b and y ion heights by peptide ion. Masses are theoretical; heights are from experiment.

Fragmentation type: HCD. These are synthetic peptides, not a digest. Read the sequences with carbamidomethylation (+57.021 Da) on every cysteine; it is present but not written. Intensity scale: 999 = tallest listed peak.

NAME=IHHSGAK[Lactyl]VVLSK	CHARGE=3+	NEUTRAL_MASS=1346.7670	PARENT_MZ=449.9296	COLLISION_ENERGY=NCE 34
  (147.1128,506) (y1)
  (194.6082,13) (b3(2+))
  (223.6523,10) (y4(2+))
  (234.1448,999) (y2)
  (238.1242,15) (b4(2+))
  (251.1503,214) (b2)
  (266.6350,80) (b5(2+))
  (302.1535,16) (b6(2+))
  (347.2289,655) (y3)
  (373.2445,35) (y6(2+))
  (388.2092,336) (b3)
  (402.2116,390) (b7(2+))
  (408.7631,11) (y7(2+))
  (446.2973,539) (y4)
  (451.7458,156) (b8(2+))
  (475.2412,64) (b4)
  (501.2800,27) (b9(2+))
  (532.2626,82) (b5)
  (545.3657,430) (y5)
  (549.3193,80) (y10(2+))
  (601.3380,9) (b11(2+))
  (603.2997,335) (b6)
  (617.8488,73) (y11(2+))
  (745.4818,117) (y6)
  (803.4158,301) (b7)
  (816.5189,19) (y7)
  (873.5404,47) (y8)
  (902.4843,142) (b8)
  (960.5724,99) (y9)
  (1001.5527,61) (b9)
  (1097.6313,24) (y10)

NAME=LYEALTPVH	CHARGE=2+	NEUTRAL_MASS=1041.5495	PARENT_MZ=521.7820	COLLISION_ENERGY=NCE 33
  (156.0768,613) (y1)
  (255.1452,79) (y2)
  (277.1547,320) (b2)
  (352.1979,999) (y3)
  (406.1973,65) (b3)
  (453.2456,275) (y4)
  (477.2344,38) (b4)
  (566.3297,100) (y5)
  (637.3668,218) (y6)
  (766.4094,275) (y7)
  (929.4727,65) (y8)

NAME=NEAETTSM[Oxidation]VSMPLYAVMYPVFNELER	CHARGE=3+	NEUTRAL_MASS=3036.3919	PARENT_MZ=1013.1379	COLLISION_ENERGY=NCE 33
  (175.1190,318) (y1)
  (244.0928,140) (b2)
  (304.1616,95) (y2)
  (315.1299,92) (b3)
  (417.2456,69) (y3)
  (444.1725,75) (b4)
  (502.2640,57) (y8(2+))
  (545.2202,33) (b5)
  (583.7957,25) (y9(2+))
  (660.3311,51) (y5)
  (807.3995,150) (y6)
  (880.3353,32) (b8)
  (906.4680,78) (y7)
  (979.4037,58) (b9)
  (986.4890,47) (y16(2+))
  (1003.5208,999) (y8)
  (1166.5841,439) (y9)
  (1197.4762,60) (b11)
  (1297.6206,303) (y22(2+))
  (1297.6245,303) (y10)
  (1396.6930,103) (y11)
  (1407.6130,33) (b13)
  (1467.7301,46) (y12)

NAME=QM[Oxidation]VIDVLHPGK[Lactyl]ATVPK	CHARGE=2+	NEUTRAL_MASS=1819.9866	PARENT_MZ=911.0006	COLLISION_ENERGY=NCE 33
  (147.1128,132) (y1)
  (244.1656,999) (y2)
  (276.1013,185) (b2)
  (343.2340,63) (y3)
  (375.1697,108) (b3)
  (444.2816,31) (y4)
  (488.2537,39) (b4)
  (503.7876,21) (y9(2+))
  (515.3188,43) (y5)
  (560.3297,9) (y10(2+))
  (603.2807,53) (b5)
  (609.8639,12) (y11(2+))
  (667.3774,15) (y12(2+))
  (702.3491,45) (b6)
  (715.4349,23) (y6)
  (723.9194,11) (y13(2+))
  (772.4564,70) (y7)
  (773.4536,42) (y14(2+))
  (789.4214,28) (b14(2+))
  (815.4332,14) (b7)
  (869.5091,525) (y8)
  (952.4921,68) (b8)
  (1006.5680,206) (y9)
  (1106.5663,10) (b10)
  (1119.6521,134) (y10)
  (1218.7205,100) (y11)
  (1333.7474,175) (y12)
  (1377.7195,9) (b12)
  (1446.8315,119) (y13)
  (1478.7672,47) (b13)
  (1545.8999,70) (y14)
  (1577.8356,62) (b14)

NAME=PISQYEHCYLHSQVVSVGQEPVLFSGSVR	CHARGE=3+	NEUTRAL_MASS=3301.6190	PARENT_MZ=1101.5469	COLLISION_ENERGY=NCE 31
  (175.1190,770) (y1)
  (211.1441,302) (b2)
  (298.1761,282) (b3)
  (361.2194,25) (y3)
  (418.2408,68) (y4)
  (426.2347,99) (b4)
  (481.2769,17) (y9(2+))
  (505.2729,390) (y5)
  (589.2980,107) (b5)
  (638.3383,41) (y12(2+))
  (646.2924,52) (b10(2+))
  (652.3413,220) (y6)
  (714.8219,52) (b11(2+))
  (718.3406,14) (b6)
  (731.3884,46) (y14(2+))
  (758.3379,426) (b12(2+))
  (822.3672,911) (b13(2+))
  (855.3995,111) (b7)
  (871.9014,647) (b14(2+))
  (921.4356,401) (b15(2+))
  (961.5466,919) (y9)
  (964.9516,329) (b16(2+))
  (1006.5316,12) (y19(2+))
  (1014.4858,336) (b17(2+))
  (1042.9966,236) (b18(2+))
  (1090.5891,192) (y10)
  (1107.0259,16) (b19(2+))
  (1171.5471,114) (b20(2+))
  (1178.4935,91) (b9)
  (1218.6477,507) (y11)
  (1220.0735,71) (b21(2+))
  (1275.6692,999) (y12)
  (1291.5776,243) (b10)
  (1293.1501,24) (y23(2+))
  (1357.6714,260) (y24(2+))
  (1374.7375,292) (y13)
  (1428.6365,122) (b11)
  (1461.7697,482) (y14)
  (1471.7107,23) (b26(2+))
  (1515.6686,81) (b12)
  (1546.7484,34) (y27(2+))
  (1560.8380,215) (y15)
  (1564.7610,54) (b28(2+))
  (1659.9065,53) (y16)
  (1742.7955,101) (b14)
  (1787.9650,35) (y17)
  (1841.8639,128) (b15)
  (1874.9971,122) (y18)

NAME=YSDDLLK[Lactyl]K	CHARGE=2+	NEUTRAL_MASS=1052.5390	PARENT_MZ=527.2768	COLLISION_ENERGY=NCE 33
  (147.1128,342) (y1)
  (251.1026,225) (b2)
  (347.2289,800) (y2)
  (366.1296,25) (b3)
  (460.3130,328) (y3)
  (481.1565,45) (b4)
  (573.3970,239) (y4)
  (594.2406,18) (b5)
  (688.4240,264) (y5)
  (803.4509,626) (y6)
  (890.4829,999) (y7)

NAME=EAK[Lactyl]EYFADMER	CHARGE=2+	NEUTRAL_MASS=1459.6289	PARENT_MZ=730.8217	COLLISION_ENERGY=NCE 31
  (175.1190,627) (y1)
  (201.0870,140) (b2)
  (304.1616,102) (y2)
  (311.1367,225) (y5(2+))
  (347.1581,10) (b5(2+))
  (401.2031,515) (b3)
  (435.2020,324) (y3)
  (530.2457,49) (b4)
  (550.2289,227) (y4)
  (579.2446,6) (b9(2+))
  (621.2661,629) (y5)
  (630.7819,64) (y9(2+))
  (666.3005,34) (y10(2+))
  (693.3090,6) (b5)
  (768.3345,640) (y6)
  (931.3978,999) (y7)
  (1026.4415,36) (b8)
  (1060.4404,829) (y8)
  (1260.5565,144) (y9)
  (1286.5245,4) (b10)
  (1331.5936,27) (y10)

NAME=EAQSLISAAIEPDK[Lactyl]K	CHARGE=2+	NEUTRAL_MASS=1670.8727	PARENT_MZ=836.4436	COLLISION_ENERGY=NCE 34
  (147.1128,118) (y1)
  (201.0870,36) (b2)
  (329.1456,84) (b3)
  (347.2289,507) (y2)
  (416.1776,32) (b4)
  (462.2558,69) (y3)
  (529.2617,59) (b5)
  (559.3086,999) (y4)
  (688.3512,142) (y5)
  (801.4352,109) (y6)
  (872.4724,134) (y7)
  (943.5095,125) (y8)
  (1030.5415,344) (y9)
  (1143.6256,215) (y10)
  (1256.7096,30) (y11)
  (1343.7417,55) (y12)

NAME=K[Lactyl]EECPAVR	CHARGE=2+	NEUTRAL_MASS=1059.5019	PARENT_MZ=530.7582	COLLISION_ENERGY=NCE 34
  (175.1190,405) (y1)
  (221.6423,22) (y4(2+))
  (274.1874,80) (y2)
  (330.1660,521) (b2)
  (345.2245,70) (y3)
  (442.2773,999) (y4)
  (459.2086,333) (b3)

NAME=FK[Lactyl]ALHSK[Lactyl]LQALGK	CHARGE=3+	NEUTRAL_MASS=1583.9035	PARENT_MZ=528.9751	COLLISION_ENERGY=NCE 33
  (147.1128,472) (y1)
  (204.1343,999) (y2)
  (317.2183,335) (y3)
  (335.1896,150) (b5(2+))
  (348.1918,378) (b2)
  (388.2554,271) (y4)
  (419.2289,289) (b3)
  (478.7636,276) (b7(2+))
  (516.3140,191) (y5)
  (527.3062,813) (y9(2+))
  (532.3130,105) (b4)
  (535.3057,118) (b8(2+))
  (583.8482,174) (y10(2+))
  (599.3350,198) (b9(2+))
  (619.3668,827) (y11(2+))
  (629.3981,412) (y6)
  (634.8535,136) (b10(2+))
  (719.4248,744) (y12(2+))
  (756.4039,75) (b6)
  (829.5142,187) (y7)
  (916.5462,599) (y8)
  (956.5200,210) (b7)
  (1053.6051,200) (y9)
  (1069.6040,190) (b8)
  (1268.6997,129) (b10)

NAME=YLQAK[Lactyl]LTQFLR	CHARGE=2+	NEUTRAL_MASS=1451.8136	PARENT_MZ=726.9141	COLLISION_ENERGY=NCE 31
  (175.1190,753) (y1)
  (277.1547,688) (b2)
  (288.2030,145) (y2)
  (405.2133,181) (b3)
  (435.2714,182) (y3)
  (476.2504,60) (b4)
  (583.3162,20) (b9(2+))
  (664.3777,891) (y5)
  (676.3665,230) (b5)
  (777.4617,999) (y6)
  (890.4982,97) (b7)
  (977.5778,942) (y7)
  (1048.6150,840) (y8)
  (1176.6736,842) (y9)
  (1289.7576,30) (y10)

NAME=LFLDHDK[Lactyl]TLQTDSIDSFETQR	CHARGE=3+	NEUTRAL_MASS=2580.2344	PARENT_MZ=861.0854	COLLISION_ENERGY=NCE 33
  (175.1190,208) (y1)
  (261.1598,118) (b2)
  (303.1775,41) (y2)
  (374.2438,21) (b3)
  (404.2252,207) (y3)
  (521.7639,29) (b8(2+))
  (533.2678,149) (y4)
  (626.3297,48) (b5)
  (642.3351,24) (b10(2+))
  (680.3362,213) (y5)
  (692.8590,33) (b11(2+))
  (741.3566,142) (b6)
  (750.3724,19) (b12(2+))
  (767.3682,582) (y6)
  (820.8917,42) (y14(2+))
  (882.3952,999) (y7)
  (941.4727,228) (b7)
  (995.4792,215) (y8)
  (1042.5204,382) (b8)
  (1082.5112,359) (y9)
  (1155.6045,255) (b9)
  (1197.5382,271) (y10)
  (1283.6631,164) (b10)
  (1298.5859,342) (y11)
  (1426.6445,57) (y12)

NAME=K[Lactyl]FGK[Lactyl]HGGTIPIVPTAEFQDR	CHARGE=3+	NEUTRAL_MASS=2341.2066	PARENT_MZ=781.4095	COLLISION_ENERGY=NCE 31
  (175.1190,197) (y1)
  (290.1459,10) (y2)
  (303.1683,4) (b4(2+))
  (348.1918,18) (b2)
  (405.2133,8) (b3)
  (418.2045,7) (y3)
  (428.7192,4) (b7(2+))
  (479.2431,40) (b8(2+))
  (482.2302,362) (y8(2+))
  (531.7643,9) (y9(2+))
  (535.7851,70) (b9(2+))
  (565.2729,92) (y4)
  (584.3115,191) (b10(2+))
  (605.3293,5) (b4)
  (636.8328,38) (y11(2+))
  (640.8535,35) (b11(2+))
  (690.3877,7) (b12(2+))
  (694.3155,54) (y5)
  (742.3882,77) (b5)
  (765.3526,144) (y6)
  (799.4097,8) (b6)
  (856.4312,21) (b7)
  (866.4003,162) (y7)
  (957.4789,111) (b8)
  (963.4531,999) (y8)
  (998.0184,4) (y18(2+))
  (1062.5215,93) (y9)
  (1070.5629,282) (b9)
  (1071.5526,146) (y19(2+))
  (1084.5548,3) (b19(2+))
  (1167.6157,6) (b10)
  (1175.6055,22) (y10)
  (1272.6583,122) (y11)
  (1280.6997,59) (b11)
  (1379.7682,40) (b12)
  (1385.7423,7) (y12)

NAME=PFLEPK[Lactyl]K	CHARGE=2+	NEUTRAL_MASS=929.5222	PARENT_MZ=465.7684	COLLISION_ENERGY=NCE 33
  (147.1128,119) (y1)
  (245.1284,359) (b2)
  (347.2289,500) (y2)
  (358.2125,49) (b3)
  (444.2816,999) (y3)
  (487.2551,66) (b4)
  (573.3243,91) (y4)
  (686.4083,178) (y5)
  (833.4767,199) (y6)